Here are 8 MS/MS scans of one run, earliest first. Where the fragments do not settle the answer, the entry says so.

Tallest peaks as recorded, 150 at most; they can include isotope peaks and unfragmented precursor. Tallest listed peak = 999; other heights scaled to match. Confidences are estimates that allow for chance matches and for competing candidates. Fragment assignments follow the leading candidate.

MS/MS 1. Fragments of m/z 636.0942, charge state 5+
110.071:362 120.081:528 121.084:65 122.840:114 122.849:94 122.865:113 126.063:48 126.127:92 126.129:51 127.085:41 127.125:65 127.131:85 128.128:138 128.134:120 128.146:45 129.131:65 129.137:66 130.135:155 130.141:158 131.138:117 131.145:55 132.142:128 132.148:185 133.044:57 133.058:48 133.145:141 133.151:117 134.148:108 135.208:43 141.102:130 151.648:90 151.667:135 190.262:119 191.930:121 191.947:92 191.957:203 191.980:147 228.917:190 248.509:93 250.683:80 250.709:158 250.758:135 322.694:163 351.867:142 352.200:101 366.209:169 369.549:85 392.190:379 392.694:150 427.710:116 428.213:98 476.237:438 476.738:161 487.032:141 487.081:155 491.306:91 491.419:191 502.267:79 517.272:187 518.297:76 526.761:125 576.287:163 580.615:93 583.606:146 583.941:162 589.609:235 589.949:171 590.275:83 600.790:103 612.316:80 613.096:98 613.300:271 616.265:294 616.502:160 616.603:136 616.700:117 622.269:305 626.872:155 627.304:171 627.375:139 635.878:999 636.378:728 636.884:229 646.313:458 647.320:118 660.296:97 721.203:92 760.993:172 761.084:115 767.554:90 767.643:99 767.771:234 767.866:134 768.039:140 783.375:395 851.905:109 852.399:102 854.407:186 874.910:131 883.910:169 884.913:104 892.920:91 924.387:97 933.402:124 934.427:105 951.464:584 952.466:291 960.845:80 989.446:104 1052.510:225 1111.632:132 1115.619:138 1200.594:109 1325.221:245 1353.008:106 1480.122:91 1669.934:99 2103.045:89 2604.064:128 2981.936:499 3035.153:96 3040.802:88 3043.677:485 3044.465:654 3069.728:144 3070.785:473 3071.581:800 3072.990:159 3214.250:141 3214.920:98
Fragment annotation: 517.272: y4; 646.313: y5 +E; 783.375: y6 +H; 392.190: y6^2; 854.407: y7 +A; 427.710: y7^2; 951.464: y8 +P; 476.237: y8^2; 1052.510: y9 +T; 526.761: y9^2; 622.269: b13^3; 989.446: b14^2 +I; 934.427: y8-NH3; 322.694: b3-H3PO4^2; 366.209: b4-H3PO4^2; 576.287: b7-H3PO4^2; 616.265: b7-H2O^2; 883.910: b13-H3PO4^2; 924.387: b13-NH3^2; 616.502: prec-H3PO4^5; 110.071: immonium H; 120.081: immonium F; 126.127: reporter ion; 126.129: reporter ion; 127.125: reporter ion; 127.131: reporter ion; 128.128: reporter ion; 128.134: reporter ion; 129.131: reporter ion; 129.137: reporter ion; 130.135: reporter ion; 130.141: reporter ion; 131.138: reporter ion; 131.145: reporter ion; 132.142: reporter ion; 132.148: reporter ion; 133.145: reporter ion; 133.151: reporter ion; 134.148: reporter ion; 121.084: immonium F M+1; 392.694: y6^2 M+1; 428.213: y7^2 M+1; 476.738: y8^2 M+1; 616.700: prec-H3PO4^5 M+1; 647.320: y5 M+1; 952.466: y8 M+1
Interpretation: [TMTpro]-RNS[Phospho]SPRS[Phospho]PTNSSEIFTPAHEENVR (0.55); [TMTpro]-RNSS[Phospho]PRS[Phospho]PTNSSEIFTPAHEENVR (0.20); [TMTpro]-RNS[Phospho]S[Phospho]PRSPTNSSEIFTPAHEENVR (0.10); something else (0.15)
Too few site-determining ions to place the modification firmly.

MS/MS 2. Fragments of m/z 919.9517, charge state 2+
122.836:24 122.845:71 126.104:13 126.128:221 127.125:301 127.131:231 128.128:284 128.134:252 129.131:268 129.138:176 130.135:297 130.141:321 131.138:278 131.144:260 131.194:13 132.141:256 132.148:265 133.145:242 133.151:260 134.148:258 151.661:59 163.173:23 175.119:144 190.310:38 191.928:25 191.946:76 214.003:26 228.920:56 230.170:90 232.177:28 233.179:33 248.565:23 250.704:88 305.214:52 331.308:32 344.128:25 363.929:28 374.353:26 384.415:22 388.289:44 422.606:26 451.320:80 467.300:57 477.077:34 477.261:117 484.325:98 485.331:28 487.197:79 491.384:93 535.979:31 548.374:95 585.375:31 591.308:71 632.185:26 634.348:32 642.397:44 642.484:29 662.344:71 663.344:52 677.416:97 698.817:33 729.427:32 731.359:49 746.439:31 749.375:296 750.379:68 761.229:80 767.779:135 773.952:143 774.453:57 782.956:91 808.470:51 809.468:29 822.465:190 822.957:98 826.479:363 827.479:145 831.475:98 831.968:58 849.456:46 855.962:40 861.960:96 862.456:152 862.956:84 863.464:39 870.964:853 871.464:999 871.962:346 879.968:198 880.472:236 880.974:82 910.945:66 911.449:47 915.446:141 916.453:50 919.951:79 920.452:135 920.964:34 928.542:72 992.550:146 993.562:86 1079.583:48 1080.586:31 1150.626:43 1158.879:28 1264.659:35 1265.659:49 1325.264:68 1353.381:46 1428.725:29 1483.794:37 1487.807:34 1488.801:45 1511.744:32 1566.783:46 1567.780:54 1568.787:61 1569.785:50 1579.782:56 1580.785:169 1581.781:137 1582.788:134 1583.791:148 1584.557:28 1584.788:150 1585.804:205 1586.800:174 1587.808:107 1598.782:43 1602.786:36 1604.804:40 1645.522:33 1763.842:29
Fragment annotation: 175.119: y1 +R; 484.325: y4 +PLV; 585.375: y5 +T; 642.397: y6 +G; 729.427: y7 +S; 826.479: y8 +P; 477.261: b2 +[TMTpro]-GD; 591.308: b3 +N; 662.344: b4 +A; 749.375: b5 +S; 467.300: y4-NH3; 808.470: y8-H2O; 992.550: y10-H3PO4; 1079.583: y11-H3PO4; 1150.626: y12-H3PO4; 1264.659: y13-H3PO4; 731.359: b5-H2O; 915.446: b7-H3PO4; 634.348: a4; 870.964: prec-H3PO4^2; 910.945: prec-H2O^2; 919.951: prec^2; 305.214: intact tag; 126.128: reporter ion; 127.125: reporter ion; 127.131: reporter ion; 128.128: reporter ion; 128.134: reporter ion; 129.131: reporter ion; 129.138: reporter ion; 130.135: reporter ion; 130.141: reporter ion; 131.138: reporter ion; 131.144: reporter ion; 132.141: reporter ion; 132.148: reporter ion; 133.145: reporter ion; 133.151: reporter ion; 134.148: reporter ion; 485.331: y4 M+1; 663.344: b4 M+1; 750.379: b5 M+1; 809.468: y8-H2O M+1; 827.479: y8 M+1; 871.464: prec-H3PO4^2 M+1; 871.962: prec-H3PO4^2 M+2; 911.449: prec-H2O^2 M+1; 916.453: b7-H3PO4 M+1; 920.452: prec^2 M+1; 993.562: y10-H3PO4 M+1; 1080.586: y11-H3PO4 M+1; 1265.659: y13-H3PO4 M+1
Interpretation: [TMTpro]-GDNASPS[Phospho]PSGTPLVR (0.99)
Modified residues: a TMTpro tag on the N-terminus and phosphorylation on S7
Chemical formula: C68[13C]7H125N20[15N]2O29P
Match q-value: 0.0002
Order not shown by the fragments: G1-D2, P6-S7, P12-V14

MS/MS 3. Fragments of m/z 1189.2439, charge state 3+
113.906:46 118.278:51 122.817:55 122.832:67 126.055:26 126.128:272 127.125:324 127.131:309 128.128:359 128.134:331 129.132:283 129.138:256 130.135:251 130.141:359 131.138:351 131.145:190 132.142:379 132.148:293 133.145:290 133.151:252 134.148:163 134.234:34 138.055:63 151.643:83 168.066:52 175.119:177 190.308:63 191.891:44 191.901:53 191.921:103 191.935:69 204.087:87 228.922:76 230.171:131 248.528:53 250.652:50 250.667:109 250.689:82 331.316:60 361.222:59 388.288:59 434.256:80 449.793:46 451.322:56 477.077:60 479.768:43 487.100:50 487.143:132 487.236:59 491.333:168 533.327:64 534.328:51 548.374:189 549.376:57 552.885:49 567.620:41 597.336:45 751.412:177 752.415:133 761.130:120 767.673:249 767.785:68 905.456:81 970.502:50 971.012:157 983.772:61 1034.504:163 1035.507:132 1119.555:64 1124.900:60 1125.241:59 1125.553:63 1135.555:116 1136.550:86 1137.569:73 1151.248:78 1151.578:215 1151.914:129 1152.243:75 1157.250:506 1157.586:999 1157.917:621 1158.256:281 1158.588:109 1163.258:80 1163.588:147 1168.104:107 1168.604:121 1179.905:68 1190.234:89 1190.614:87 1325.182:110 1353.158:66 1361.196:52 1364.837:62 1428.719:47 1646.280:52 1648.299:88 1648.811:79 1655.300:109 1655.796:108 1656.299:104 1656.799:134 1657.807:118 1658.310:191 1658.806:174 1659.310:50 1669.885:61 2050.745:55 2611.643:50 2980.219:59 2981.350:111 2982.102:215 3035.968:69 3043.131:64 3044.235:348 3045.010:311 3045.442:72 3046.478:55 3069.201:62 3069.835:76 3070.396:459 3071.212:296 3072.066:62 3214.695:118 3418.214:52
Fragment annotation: 175.119: y1 +R; 597.336: y5; 751.412: y7 +PG; 970.502: y15^2; 434.256: b1 +[TMTpro]-E; 533.327: b2 +V; 905.456: b5 +ENE; 126.128: reporter ion; 127.125: reporter ion; 127.131: reporter ion; 128.128: reporter ion; 128.134: reporter ion; 129.132: reporter ion; 129.138: reporter ion; 130.135: reporter ion; 130.141: reporter ion; 131.138: reporter ion; 131.145: reporter ion; 132.142: reporter ion; 132.148: reporter ion; 133.145: reporter ion; 133.151: reporter ion; 134.148: reporter ion; 752.415: y7 M+1
Interpretation: [TMTpro]-EVENEQT[Phospho]PVSEPEEEK[TMTpro]GSQPGPPVER (0.85); something else (0.15)
Modified residues: a TMTpro tag on the N-terminus, phosphorylation on T7 and a TMTpro tag on K16
Chemical formula: C136[13C]14H240N35[15N]4O58P
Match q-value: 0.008
Order not shown by the fragments: E3-E5, Q6-E11, P12-Q19, P20-G21, P22-E25

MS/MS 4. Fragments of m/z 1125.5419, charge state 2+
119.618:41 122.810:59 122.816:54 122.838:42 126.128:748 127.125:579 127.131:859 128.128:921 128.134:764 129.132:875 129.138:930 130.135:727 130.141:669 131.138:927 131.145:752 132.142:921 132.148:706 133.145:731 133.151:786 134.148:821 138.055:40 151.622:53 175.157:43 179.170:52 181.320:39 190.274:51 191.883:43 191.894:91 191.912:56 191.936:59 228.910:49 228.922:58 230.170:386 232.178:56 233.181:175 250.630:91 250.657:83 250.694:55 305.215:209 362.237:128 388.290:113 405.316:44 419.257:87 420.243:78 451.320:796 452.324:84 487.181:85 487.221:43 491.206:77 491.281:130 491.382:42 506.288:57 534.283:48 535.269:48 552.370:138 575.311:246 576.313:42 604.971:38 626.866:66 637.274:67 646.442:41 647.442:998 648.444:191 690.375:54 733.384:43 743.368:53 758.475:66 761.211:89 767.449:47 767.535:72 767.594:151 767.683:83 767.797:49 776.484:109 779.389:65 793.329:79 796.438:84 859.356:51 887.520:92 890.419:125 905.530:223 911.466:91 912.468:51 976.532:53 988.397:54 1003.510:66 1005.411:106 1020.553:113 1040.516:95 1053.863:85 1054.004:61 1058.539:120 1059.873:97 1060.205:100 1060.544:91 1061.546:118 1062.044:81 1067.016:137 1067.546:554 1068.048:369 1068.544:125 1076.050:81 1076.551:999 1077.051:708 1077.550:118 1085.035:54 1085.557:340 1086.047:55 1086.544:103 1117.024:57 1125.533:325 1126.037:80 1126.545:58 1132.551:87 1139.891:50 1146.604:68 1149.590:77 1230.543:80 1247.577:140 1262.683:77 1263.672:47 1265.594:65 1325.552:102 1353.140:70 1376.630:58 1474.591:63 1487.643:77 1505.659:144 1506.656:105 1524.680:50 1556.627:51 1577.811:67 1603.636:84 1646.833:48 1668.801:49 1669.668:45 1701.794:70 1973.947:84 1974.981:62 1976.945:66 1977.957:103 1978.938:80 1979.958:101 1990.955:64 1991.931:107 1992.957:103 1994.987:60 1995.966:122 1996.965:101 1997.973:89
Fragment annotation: 451.320: y1 +K[TMTpro]; 647.442: y3 +PV; 776.484: y4 +E; 905.530: y5 +E; 1020.553: y6 +D; 1149.590: y7 +E; 575.311: y7^2; 1262.683: y8 +L; 1577.811: y11 +GEE; 362.237: b1 +[TMTpro]-G; 419.257: b2 +G; 506.288: b3 +S; 859.356: b6 +S[Phospho]GE; 988.397: b7 +E; 1474.591: b11; 1603.636: b12 +E; 758.475: y4-H2O; 887.520: y5-H2O; 1646.833: y12-H3PO4; 890.419: b7-H3PO4; 1003.510: b8-H3PO4; 1132.551: b9-H3PO4; 1247.577: b10-H3PO4; 1376.630: b11-H3PO4; 1505.659: b12-H3PO4; 1701.794: b14-H3PO4; 1076.551: prec-H3PO4^2; 1117.024: prec-NH3^2; 1125.533: prec^2; 305.215: intact tag; 126.128: reporter ion; 127.125: reporter ion; 127.131: reporter ion; 128.128: reporter ion; 128.134: reporter ion; 129.132: reporter ion; 129.138: reporter ion; 130.135: reporter ion; 130.141: reporter ion; 131.138: reporter ion; 131.145: reporter ion; 132.142: reporter ion; 132.148: reporter ion; 133.145: reporter ion; 133.151: reporter ion; 134.148: reporter ion; 452.324: y1 M+1; 648.444: y3 M+1; 1077.051: prec-H3PO4^2 M+1; 1077.550: prec-H3PO4^2 M+2; 1126.037: prec^2 M+1; 1126.545: prec^2 M+2; 1506.656: b12-H3PO4 M+1
Interpretation: [TMTpro]-GGSS[Phospho]GEELEDEEPVK[TMTpro] (0.98)
Modified residues: a TMTpro tag on the N-terminus, phosphorylation on S4 and a TMTpro tag on K15
Chemical formula: C79[13C]14H151N18[15N]4O39P
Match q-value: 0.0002
Order not shown by the fragments: G5-E6, P13-V14

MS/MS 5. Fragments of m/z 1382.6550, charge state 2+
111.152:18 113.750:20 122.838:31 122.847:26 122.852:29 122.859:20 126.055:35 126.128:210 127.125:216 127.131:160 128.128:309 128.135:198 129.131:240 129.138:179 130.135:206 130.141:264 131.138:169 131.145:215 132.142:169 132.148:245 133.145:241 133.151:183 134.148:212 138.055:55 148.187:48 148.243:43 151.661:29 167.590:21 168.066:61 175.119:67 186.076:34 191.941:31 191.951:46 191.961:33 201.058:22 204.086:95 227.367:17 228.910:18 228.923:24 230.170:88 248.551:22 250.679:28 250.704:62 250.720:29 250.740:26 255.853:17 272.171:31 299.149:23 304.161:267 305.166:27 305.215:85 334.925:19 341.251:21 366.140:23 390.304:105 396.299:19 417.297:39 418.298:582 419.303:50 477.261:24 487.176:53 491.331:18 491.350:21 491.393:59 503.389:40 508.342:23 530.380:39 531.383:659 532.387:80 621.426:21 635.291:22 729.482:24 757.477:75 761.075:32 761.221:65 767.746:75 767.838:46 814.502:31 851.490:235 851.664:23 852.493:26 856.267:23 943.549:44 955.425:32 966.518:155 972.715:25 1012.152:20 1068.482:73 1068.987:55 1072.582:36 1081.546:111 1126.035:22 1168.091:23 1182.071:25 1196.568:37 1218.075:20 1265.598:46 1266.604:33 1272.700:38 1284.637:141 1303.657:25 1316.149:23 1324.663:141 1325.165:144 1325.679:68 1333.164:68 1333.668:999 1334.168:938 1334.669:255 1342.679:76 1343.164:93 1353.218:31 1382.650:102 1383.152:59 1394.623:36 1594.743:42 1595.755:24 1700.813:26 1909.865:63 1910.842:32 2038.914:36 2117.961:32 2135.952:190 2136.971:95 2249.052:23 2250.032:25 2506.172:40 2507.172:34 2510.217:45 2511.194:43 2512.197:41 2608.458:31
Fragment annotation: 175.119: y1 +R; 304.161: y2 +E; 851.490: y4 +K[TMTpro]D; 966.518: y5 +D; 1081.546: y6 +D; 1196.568: y7 +D; 418.298: b1 +[TMTpro]-L; 531.383: b2 +L; 757.477: b4 +PE; 814.502: b5 +G; 943.549: b6 +E; 1072.582: b7 +E; 1272.700: b9 +TV; 1265.598: y8-H3PO4; 1394.623: y9-H3PO4; 1594.743: y11-H3PO4; 1909.865: y14-H3PO4; 955.425: y14-H3PO4^2; 2038.914: y15-H3PO4; 2135.952: y16-H3PO4; 1068.482: y16-H3PO4^2; 2249.052: y17-H3PO4; 1700.813: b13-H3PO4; 390.304: a1; 503.389: a2; 729.482: a4; 1333.668: prec-H3PO4^2; 1382.650: prec^2; 305.215: intact tag; 126.128: reporter ion; 127.125: reporter ion; 127.131: reporter ion; 128.128: reporter ion; 128.135: reporter ion; 129.131: reporter ion; 129.138: reporter ion; 130.135: reporter ion; 130.141: reporter ion; 131.138: reporter ion; 131.145: reporter ion; 132.142: reporter ion; 132.148: reporter ion; 133.145: reporter ion; 133.151: reporter ion; 134.148: reporter ion; 305.166: y2 M+1; 419.303: b1 M+1; 532.387: b2 M+1; 852.493: y4 M+1; 1068.987: y16-H3PO4^2 M+1; 1266.604: y8-H3PO4 M+1; 1334.168: prec-H3PO4^2 M+1; 1334.669: prec-H3PO4^2 M+2; 1383.152: prec^2 M+1; 1595.755: y11-H3PO4 M+1; 2136.971: y16-H3PO4 M+1
Interpretation: [TMTpro]-LLPEGEETVES[Phospho]DDDK[TMTpro]DER (0.99)
Modified residues: a TMTpro tag on the N-terminus, phosphorylation on S11 and a TMTpro tag on K15
Chemical formula: C100[13C]14H185N24[15N]4O48P
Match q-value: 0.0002
Order not shown by the fragments: P3-E4, T8-V9, E10-S11, K15-D16

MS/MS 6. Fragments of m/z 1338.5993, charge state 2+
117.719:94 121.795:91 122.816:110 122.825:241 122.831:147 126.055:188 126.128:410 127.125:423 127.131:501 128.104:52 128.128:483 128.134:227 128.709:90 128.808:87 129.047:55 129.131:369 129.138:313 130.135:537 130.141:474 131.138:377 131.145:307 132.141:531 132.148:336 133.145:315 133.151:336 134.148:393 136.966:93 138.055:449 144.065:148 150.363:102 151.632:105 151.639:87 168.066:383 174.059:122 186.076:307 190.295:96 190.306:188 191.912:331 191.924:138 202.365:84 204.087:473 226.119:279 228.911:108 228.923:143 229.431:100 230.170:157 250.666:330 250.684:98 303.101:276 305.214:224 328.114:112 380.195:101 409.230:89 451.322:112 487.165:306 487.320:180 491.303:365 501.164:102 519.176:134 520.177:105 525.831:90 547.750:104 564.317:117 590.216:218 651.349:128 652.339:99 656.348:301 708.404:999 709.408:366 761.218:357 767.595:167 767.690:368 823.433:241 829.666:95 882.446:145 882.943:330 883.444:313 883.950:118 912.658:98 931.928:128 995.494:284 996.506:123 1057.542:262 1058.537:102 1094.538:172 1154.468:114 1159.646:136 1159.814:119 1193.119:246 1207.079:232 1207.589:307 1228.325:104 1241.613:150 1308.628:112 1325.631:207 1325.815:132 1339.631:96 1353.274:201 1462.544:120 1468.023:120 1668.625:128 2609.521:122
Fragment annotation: 451.322: y1 +K[TMTpro]; 708.404: y3 +PC[Carbamidomethyl]; 823.433: y4 +D; 1057.542: y6 +PH; 174.059: b1 +[Acetyl]-M; 303.101: b2 +E; 519.176: b4 +TD; 590.216: b5 +A; 882.446: y14-H3PO4^2; 501.164: b4-H2O; 305.214: intact tag; 126.128: reporter ion; 127.125: reporter ion; 127.131: reporter ion; 128.128: reporter ion; 128.134: reporter ion; 129.131: reporter ion; 129.138: reporter ion; 130.135: reporter ion; 130.141: reporter ion; 131.138: reporter ion; 131.145: reporter ion; 132.141: reporter ion; 132.148: reporter ion; 133.145: reporter ion; 133.151: reporter ion; 134.148: reporter ion; 709.408: y3 M+1; 1058.537: y6 M+1
Interpretation: [Acetyl]-METDAPQPGLASPDS[Phospho]PHDPC[Carbamidomethyl]K[TMTpro] (0.80); [Acetyl]-METDAPQPGLAS[Phospho]PDSPHDPC[Carbamidomethyl]K[TMTpro] (0.10)
Too few site-determining ions to place the modification firmly.

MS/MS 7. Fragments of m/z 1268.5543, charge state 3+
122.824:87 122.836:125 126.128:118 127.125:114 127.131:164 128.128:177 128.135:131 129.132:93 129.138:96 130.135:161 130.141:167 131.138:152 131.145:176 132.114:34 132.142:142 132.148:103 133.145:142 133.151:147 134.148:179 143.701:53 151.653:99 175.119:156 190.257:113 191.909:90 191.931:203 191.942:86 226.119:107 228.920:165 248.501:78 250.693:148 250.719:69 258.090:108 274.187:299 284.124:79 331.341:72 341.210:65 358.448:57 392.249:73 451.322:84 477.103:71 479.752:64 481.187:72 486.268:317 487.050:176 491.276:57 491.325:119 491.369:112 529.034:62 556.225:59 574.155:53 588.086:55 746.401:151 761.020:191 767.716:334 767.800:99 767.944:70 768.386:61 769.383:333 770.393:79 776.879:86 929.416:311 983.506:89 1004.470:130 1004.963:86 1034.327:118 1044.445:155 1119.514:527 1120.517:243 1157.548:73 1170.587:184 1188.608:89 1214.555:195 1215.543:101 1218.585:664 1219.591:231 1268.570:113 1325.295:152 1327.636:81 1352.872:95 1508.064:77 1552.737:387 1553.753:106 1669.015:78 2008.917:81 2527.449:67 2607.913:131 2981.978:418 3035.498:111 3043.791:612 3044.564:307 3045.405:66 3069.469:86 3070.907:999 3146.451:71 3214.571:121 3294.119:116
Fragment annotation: 175.119: y1 +R; 274.187: y2 +V; 486.268: y4 +PD; 769.383: y7 +PGE; 929.416: y8 +C[Carbamidomethyl]; 1044.445: y9 +D; 1157.548: y10 +L; 1214.555: y11 +G; 1327.636: y12 +L; 1552.737: y14 +PQ; 776.879: y14^2; 392.249: b1 +[TMTpro]-S; 746.401: b5; 1004.470: b7 +EE; 1119.514: b8 +D; 1218.585: b9 +V; 226.119: internal GPA; 284.124: internal PDA; 556.225: internal PAEEE; 126.128: reporter ion; 127.125: reporter ion; 127.131: reporter ion; 128.128: reporter ion; 128.135: reporter ion; 129.132: reporter ion; 129.138: reporter ion; 130.135: reporter ion; 130.141: reporter ion; 131.138: reporter ion; 131.145: reporter ion; 132.142: reporter ion; 132.148: reporter ion; 133.145: reporter ion; 133.151: reporter ion; 134.148: reporter ion; 770.393: y7 M+1; 1120.517: b8 M+1; 1219.591: b9 M+1; 1553.753: y14 M+1
Interpretation: [TMTpro]-SGPAEEEDVPGS[Phospho]PC[Carbamidomethyl]PDAGDPQLGLDC[Carbamidomethyl]PGEPDVR (0.90)
Modified residues: a TMTpro tag on the N-terminus, phosphorylation on S12, carbamidomethylation on C14 and carbamidomethylation on C26
Chemical formula: C148[13C]7H241N40[15N]2O63PS2
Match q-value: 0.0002
Order not shown by the fragments: G2-E5, P10-D19, P20-Q21, P27-E29, P30-D31

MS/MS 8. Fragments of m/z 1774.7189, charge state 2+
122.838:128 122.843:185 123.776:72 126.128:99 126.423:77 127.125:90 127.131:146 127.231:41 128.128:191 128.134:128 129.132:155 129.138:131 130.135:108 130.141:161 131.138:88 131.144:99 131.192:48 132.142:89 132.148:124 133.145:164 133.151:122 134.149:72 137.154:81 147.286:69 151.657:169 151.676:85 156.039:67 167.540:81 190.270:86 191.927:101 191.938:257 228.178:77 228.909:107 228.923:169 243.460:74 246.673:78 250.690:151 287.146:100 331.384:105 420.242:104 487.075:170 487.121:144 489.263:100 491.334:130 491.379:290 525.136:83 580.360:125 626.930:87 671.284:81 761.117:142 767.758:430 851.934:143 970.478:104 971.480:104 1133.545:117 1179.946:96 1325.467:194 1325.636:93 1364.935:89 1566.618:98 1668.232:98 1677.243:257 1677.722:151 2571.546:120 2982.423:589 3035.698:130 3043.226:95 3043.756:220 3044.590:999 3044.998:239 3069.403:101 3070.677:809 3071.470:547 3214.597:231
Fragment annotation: 580.360: y2 +EK[TMTpro]; 970.478: y5 +C[Carbamidomethyl]TE; 1133.545: y6 +Y; 420.242: b1 +[TMTpro]-D; 489.263: b2-H3PO4; 126.128: reporter ion; 127.125: reporter ion; 127.131: reporter ion; 128.128: reporter ion; 128.134: reporter ion; 129.132: reporter ion; 129.138: reporter ion; 130.135: reporter ion; 130.141: reporter ion; 131.138: reporter ion; 131.144: reporter ion; 132.142: reporter ion; 132.148: reporter ion; 133.145: reporter ion; 133.151: reporter ion; 134.149: reporter ion; 971.480: y5 M+1
Interpretation: [TMTpro]-DS[Phospho]DEGS[Phospho]EEEFFDAHENLYC[Carbamidomethyl]TEEK[TMTpro] (0.55); something else (0.45)

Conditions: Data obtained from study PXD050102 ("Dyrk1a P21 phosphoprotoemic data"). Organism of origin: Mus musculus. The proteins had been digested by trypsin. Spectra were recorded on Orbitrap Fusion using HCD fragmentation.